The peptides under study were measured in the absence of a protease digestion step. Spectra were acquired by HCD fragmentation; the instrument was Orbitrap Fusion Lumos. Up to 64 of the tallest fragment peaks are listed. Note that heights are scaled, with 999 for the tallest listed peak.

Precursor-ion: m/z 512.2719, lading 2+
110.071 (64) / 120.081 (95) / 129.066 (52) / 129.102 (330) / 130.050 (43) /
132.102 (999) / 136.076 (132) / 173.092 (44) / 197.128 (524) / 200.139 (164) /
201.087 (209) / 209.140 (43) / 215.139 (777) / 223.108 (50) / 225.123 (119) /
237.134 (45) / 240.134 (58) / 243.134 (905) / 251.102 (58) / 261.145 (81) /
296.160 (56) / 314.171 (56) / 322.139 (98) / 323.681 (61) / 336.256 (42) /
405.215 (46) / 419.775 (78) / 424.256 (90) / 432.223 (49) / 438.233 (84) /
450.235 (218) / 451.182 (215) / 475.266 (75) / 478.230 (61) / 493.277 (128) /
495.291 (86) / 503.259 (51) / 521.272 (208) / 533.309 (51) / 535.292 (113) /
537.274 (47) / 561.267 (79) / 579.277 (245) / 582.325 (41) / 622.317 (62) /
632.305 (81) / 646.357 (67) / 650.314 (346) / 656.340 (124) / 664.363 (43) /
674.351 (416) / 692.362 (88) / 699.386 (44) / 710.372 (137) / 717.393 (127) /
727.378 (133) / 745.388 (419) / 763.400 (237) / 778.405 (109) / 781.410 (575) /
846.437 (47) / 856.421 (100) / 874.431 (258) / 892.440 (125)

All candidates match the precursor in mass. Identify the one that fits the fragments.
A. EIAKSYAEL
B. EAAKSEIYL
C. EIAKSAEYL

A, i.e. EIAKSYAEL.

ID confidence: secure, 99%
Identified fragments: y1 (132.102), y2 (261.145), y6 (710.372), y7 (781.410), b2 (243.134), b3 (314.171), b6 (692.362), b7 (763.400), b8 (892.440), b2-H2O (225.123), b3-H2O (296.160), b4-H2O (424.256), b6-H2O (674.351), b7-H2O (745.388), b8-H2O (874.431), a2 (215.139), a6 (664.363), internal-AE-CO (173.092), internal-AK (200.139), internal-AE (201.087), internal-SY-CO (223.108), internal-SY (251.102), internal-SYA (322.139), internal-AKSY (450.235), internal-SYAE (451.182), Y immonium (136.076)